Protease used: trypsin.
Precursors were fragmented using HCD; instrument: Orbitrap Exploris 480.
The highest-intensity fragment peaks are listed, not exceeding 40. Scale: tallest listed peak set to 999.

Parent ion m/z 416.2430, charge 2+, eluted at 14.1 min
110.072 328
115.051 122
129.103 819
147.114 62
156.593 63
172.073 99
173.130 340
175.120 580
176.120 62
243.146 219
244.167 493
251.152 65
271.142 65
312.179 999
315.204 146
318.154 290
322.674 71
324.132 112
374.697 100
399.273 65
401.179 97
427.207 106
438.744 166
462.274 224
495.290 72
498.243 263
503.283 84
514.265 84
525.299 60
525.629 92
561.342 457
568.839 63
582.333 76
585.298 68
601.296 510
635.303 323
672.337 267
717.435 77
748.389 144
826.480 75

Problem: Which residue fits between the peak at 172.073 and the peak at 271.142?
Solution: The interval measures 99.069 and matches valine (V), residue mass 99.068.

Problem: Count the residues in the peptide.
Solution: Peptide length = 9 residues.

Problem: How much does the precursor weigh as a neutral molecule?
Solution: 830.471 Da; that is (m/z − 1.00728) times 2.

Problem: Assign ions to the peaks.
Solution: [(147.114, "y1"), (244.167, "y2"), (315.204, "y3"), (462.274, "y4"), (561.342, "y5"), (717.435, "y7"), (115.051, "b2"), (172.073, "b3"), (271.142, "b4"), (129.103, "y1-H2O"), (243.146, "a4")]

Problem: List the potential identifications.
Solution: GGGVVFAPK
Chance of being right: 99%